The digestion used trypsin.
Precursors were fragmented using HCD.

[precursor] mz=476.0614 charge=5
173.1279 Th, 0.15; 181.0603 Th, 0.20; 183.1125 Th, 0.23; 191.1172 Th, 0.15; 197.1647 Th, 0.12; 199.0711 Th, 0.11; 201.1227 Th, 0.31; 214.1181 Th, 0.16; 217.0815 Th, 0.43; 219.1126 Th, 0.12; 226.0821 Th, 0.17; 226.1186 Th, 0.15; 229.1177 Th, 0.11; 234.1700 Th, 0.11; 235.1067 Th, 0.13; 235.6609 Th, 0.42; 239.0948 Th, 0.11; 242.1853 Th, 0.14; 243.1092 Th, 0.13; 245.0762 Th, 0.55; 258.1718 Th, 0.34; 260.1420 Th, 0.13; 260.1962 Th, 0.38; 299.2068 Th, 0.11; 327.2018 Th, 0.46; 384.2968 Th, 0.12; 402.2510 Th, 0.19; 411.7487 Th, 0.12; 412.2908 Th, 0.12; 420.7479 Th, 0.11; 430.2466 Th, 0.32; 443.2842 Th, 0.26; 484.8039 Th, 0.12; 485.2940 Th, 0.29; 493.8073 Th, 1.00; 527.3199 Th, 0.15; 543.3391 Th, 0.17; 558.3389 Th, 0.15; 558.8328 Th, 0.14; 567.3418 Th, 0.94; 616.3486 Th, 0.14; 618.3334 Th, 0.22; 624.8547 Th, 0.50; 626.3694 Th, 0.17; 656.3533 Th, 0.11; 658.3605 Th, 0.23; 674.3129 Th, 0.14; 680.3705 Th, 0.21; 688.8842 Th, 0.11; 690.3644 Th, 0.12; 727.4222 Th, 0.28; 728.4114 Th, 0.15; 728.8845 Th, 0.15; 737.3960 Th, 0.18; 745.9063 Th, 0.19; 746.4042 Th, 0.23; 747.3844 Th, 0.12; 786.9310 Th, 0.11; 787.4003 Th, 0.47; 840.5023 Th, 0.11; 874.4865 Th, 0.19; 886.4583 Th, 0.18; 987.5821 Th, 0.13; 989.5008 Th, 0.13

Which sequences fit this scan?
MKGLIDEVNQDFTNRINKLK (99%)

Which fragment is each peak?
260.1962 → y2
443.2842 → y7^2
493.8073 → y8^2
567.3418 → y9^2
624.8547 → y10^2
688.8842 → y11^2
745.9063 → y12^2
260.1420 → b2
430.2466 → b4
658.3605 → b6
787.4003 → b7
242.1853 → y2-18
484.8039 → y8-18^2
485.2940 → y8-17^2
558.3389 → y9-18^2
558.8328 → y9-17^2
680.3705 → y11-17^2
737.3960 → y12-17^2
786.9310 → y13-17^2
402.2510 → a4
201.1227 → ID-28 internal
214.1181 → VN internal
217.0815 → DE-28 internal
229.1177 → ID internal
243.1092 → NQ internal
245.0762 → DE internal
299.2068 → KGL internal
412.2908 → KGLI internal
746.4042 → y12^2 isotope